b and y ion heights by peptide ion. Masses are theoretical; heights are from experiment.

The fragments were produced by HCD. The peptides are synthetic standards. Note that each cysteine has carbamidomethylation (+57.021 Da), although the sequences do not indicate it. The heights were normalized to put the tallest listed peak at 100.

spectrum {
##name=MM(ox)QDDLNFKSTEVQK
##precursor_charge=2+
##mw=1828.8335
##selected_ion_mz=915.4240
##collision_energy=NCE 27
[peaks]
147.113   24 y1;
275.171   68 y2;
279.083   70 b2;
374.240   55 y3;
407.142   22 b3;
503.282   27 y4;
522.169   51 b4;
604.330   33 y5;
637.196   57 b5;
654.843   19 y11²⁺;
691.362   100 y6;
728.808   11 b12²⁺;
750.280   29 b6;
776.386   67 y13²⁺;
778.342   21 b13²⁺;
819.457   55 y7;
842.371   46 b14²⁺;
849.904   52 y14²⁺;
864.323   28 b7;
966.525   43 y8;
1011.391   38 b8;
1080.568   70 y9;
1139.486   10 b9;
1193.652   53 y10;
1226.518   10 b10;
1308.679   53 y11;
1423.706   32 y12;
1456.608   26 b12;
1551.765   24 y13;
1555.677   23 b13
}

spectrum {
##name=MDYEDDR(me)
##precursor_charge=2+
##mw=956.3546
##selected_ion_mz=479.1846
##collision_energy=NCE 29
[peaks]
189.135   18 y1;
247.075   35 b2;
304.162   39 y2;
356.151   5 y5²⁺;
410.138   4 b3;
419.188   27 y3;
548.231   37 y4;
711.294   98 y5;
826.321   100 y6
}

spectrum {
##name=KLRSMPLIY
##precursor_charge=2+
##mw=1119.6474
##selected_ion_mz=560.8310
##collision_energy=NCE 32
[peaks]
182.081   23 y1;
295.165   14 y2;
308.684   2 b5²⁺;
357.210   20 b6²⁺;
398.287   2 b3;
413.752   61 b7²⁺;
470.294   24 b8²⁺;
505.302   2 y4;
616.360   15 b5;
713.413   2 b6;
826.497   100 b7;
939.581   18 b8;
992.560   2 y8
}

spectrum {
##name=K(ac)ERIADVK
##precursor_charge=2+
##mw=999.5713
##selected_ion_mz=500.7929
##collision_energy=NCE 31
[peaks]
147.113   23 y1;
246.181   49 y2;
300.155   1 b2;
378.206   6 b6²⁺;
456.257   3 b3;
640.378   2 b5;
755.405   100 b6;
854.473   11 b7
}

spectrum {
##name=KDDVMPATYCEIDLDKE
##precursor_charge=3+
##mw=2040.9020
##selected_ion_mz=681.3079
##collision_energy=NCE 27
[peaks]
148.060   28 y1;
244.129   23 b2;
276.155   32 y2;
295.136   2 b5²⁺;
343.663   7 b6²⁺;
359.156   5 b3;
366.692   3 y6²⁺;
379.181   4 b7²⁺;
391.182   26 y3;
429.705   11 b8²⁺;
458.225   17 b4;
504.266   23 y4;
511.229   24 y8²⁺;
589.265   100 b5;
591.252   6 b10²⁺;
592.761   16 y9²⁺;
619.293   61 y5;
643.284   4 y10²⁺;
655.773   3 b11²⁺;
686.318   4 b6;
727.329   25 y12²⁺;
732.377   43 y6;
757.355   39 b7;
769.829   2 b13²⁺;
792.850   4 y13²⁺;
858.403   49 b8;
861.420   44 y7;
1021.466   69 b9;
1181.497   4 b10;
1184.514   14 y9;
1285.562   6 y10;
1310.539   7 b11
}

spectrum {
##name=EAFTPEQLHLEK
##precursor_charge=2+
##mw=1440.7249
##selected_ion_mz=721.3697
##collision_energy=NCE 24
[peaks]
147.113   4 y1;
201.087   15 b2;
276.155   5 y2;
348.155   16 b3;
389.239   5 y3;
449.203   16 b4;
497.272   33 y8²⁺;
526.298   7 y4;
547.796   20 y9²⁺;
621.330   16 y10²⁺;
639.382   3 y5;
656.848   4 y11²⁺;
767.441   4 y6;
896.484   3 y7;
916.441   2 b8;
993.536   100 y8;
1053.500   2 b9;
1094.584   21 y9;
1166.584   3 b10;
1241.652   6 y10;
1295.627   2 b11
}